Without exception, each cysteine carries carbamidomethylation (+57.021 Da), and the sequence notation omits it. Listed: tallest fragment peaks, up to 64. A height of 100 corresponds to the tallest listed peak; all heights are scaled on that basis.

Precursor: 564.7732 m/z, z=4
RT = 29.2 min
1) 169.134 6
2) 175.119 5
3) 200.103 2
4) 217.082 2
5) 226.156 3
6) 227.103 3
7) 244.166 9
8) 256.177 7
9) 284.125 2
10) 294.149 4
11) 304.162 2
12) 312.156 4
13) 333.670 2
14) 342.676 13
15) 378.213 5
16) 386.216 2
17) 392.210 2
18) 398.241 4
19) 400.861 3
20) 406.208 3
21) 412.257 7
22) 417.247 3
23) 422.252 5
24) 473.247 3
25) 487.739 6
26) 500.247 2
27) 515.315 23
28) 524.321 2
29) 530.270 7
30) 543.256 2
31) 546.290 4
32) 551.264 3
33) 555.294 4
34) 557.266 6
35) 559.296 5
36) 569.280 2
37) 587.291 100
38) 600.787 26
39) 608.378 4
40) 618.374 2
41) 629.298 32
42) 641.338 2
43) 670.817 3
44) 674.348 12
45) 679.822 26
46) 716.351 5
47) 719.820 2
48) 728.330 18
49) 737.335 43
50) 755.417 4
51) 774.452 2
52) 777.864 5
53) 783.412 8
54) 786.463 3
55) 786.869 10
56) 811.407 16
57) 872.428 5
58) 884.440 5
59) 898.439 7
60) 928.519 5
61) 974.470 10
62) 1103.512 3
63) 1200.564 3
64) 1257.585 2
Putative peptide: RQTSGGPVDTGPEYHQELER
Match confidence: very strong, 99%
Competing matches: none
Formula: C94H146N30O35
Theoretical neutral mass: 2255.0567 Da
Mass error: +3.1 ppm
Bond coverage: 17 of 19
Neutral mass: 2255.064 Da
Order not fixed by the main ion series: R1-T3
Identified fragments:
1) 169.134 6 <?>
2) 175.119 5 <y1>
3) 200.103 2 <?>
4) 217.082 2 <int DT>
5) 226.156 3 <?>
6) 227.103 3 <int PE>
7) 244.166 9 <?>
8) 256.177 7 <?>
9) 284.125 2 <int GPE>
10) 294.149 4 <b6++>
11) 304.162 2 <y2>
12) 312.156 4 <int PVD>
13) 333.670 2 <b7-H2O++>
14) 342.676 13 <b7++>
15) 378.213 5 <?>
16) 386.216 2 <b3>
17) 392.210 2 <b8++>
18) 398.241 4 <?>
19) 400.861 3 <y9+++>
20) 406.208 3 <y6++>
21) 412.257 7 <?>
22) 417.247 3 <y3>
23) 422.252 5 <?>
24) 473.247 3 <b4>
25) 487.739 6 <y7++>
26) 500.247 2 <b10++>
27) 515.315 23 <?>
28) 524.321 2 <?>
29) 530.270 7 <b5>
30) 543.256 2 <y8-H2O++>
31) 546.290 4 <y4>
32) 551.264 3 <?>
33) 555.294 4 <?>
34) 557.266 6 <y14+++>
35) 559.296 5 <a6>
36) 569.280 2 <b6-H2O>
37) 587.291 100 <b6>
38) 600.787 26 <y9++>
39) 608.378 4 <?>
40) 618.374 2 <?>
41) 629.298 32 <y10++>
42) 641.338 2 <?>
43) 670.817 3 <y11-H2O++>
44) 674.348 12 <y5>
45) 679.822 26 <y11++>
46) 716.351 5 <?>
47) 719.820 2 <?>
48) 728.330 18 <y12-H2O++>
49) 737.335 43 <y12++>
50) 755.417 4 <a8>
51) 774.452 2 <?>
52) 777.864 5 <y13-H2O++>
53) 783.412 8 <b8>
54) 786.463 3 <?>
55) 786.869 10 <y13++>
56) 811.407 16 <y6>
57) 872.428 5 <?>
58) 884.440 5 <?>
59) 898.439 7 <b9>
60) 928.519 5 <?>
61) 974.470 10 <y7>
62) 1103.512 3 <y8>
63) 1200.564 3 <y9>
64) 1257.585 2 <y10>

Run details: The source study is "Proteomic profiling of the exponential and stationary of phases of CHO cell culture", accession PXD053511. The sample comes from Cricetulus griseus. Recorded for this sample: strain: CHO-K1GS (non-antibody producing); material: cell pellet; medium: CD FortiCHO with 4 mM L-glutamine; treatment: cycloheximide before harvest; dose: 100 µg/ml for 5 min; time: 96 h (exponential phase). Digestion was done with trypsin. These are HCD spectra acquired on Orbitrap Eclipse.